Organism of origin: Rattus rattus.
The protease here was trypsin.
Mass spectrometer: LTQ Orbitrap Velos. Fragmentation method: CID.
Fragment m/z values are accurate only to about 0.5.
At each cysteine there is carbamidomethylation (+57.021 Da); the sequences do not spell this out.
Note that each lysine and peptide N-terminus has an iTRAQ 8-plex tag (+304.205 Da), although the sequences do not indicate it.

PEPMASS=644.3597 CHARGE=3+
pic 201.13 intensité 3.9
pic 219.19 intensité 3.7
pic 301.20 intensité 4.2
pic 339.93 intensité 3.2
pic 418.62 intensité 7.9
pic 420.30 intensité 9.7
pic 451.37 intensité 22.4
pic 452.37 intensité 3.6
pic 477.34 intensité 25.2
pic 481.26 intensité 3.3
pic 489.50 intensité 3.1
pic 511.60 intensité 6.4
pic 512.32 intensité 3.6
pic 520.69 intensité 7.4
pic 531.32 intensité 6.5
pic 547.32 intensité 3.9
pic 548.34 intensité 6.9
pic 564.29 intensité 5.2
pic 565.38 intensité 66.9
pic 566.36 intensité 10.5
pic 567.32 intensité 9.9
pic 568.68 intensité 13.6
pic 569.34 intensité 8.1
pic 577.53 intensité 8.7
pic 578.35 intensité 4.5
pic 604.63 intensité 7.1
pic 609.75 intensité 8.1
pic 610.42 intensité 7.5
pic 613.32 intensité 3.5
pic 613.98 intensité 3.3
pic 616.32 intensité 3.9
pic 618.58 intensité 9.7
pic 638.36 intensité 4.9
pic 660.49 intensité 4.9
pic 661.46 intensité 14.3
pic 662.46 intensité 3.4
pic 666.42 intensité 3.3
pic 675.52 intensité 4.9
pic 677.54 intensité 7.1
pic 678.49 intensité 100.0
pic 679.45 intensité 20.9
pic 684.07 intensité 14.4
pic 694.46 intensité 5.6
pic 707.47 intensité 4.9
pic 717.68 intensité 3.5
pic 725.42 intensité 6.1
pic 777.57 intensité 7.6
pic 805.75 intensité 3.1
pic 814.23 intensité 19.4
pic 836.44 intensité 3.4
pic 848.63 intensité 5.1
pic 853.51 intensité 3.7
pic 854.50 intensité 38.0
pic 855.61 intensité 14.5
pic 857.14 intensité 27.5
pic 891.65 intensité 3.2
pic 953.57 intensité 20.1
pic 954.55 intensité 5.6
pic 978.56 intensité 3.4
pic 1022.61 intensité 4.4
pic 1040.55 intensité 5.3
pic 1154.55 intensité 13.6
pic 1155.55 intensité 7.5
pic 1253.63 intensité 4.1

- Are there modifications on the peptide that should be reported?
  No, none to report.

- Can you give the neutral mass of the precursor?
  Mass (neutral) 1930.057 Da, computed as (m/z − 1.00728) × 3.

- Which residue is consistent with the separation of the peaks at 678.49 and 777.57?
  The separation is 99.08, consistent with valine (V) at residue mass 99.07.

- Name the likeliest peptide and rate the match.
  * DFASEVSNVLNK (very strong)

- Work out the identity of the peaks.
  y3^2+ 339.93 | b1 420.30 | y1 451.37 | y1 iso1 452.37 | b6^2+ 477.34 | y2-17 548.34 | y2 565.38 | y2 iso1 566.36 | b8-18^2+ 568.68 | a3 610.42 | b9-18^2+ 618.58 | y3-18 660.49 | y3-17 661.46 | y3-17 iso1 662.46 | y3 678.49 | y3 iso1 679.45 | b10^2+ 684.07 | b4-18 707.47 | b4 725.42 | y4 777.57 | b5-18 836.44 | b5 854.50 | b5 iso1 855.61 | y5 891.65 | b6 953.57 | b6 iso1 954.55 | y6 978.56 | b7 1040.55 | b8 1154.55 | b8 iso1 1155.55 | b9 1253.63

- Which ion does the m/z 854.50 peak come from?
  Ion: b5. m/z: 854.50. Corresponds to the first 5 residues (DFASE), charge 1+.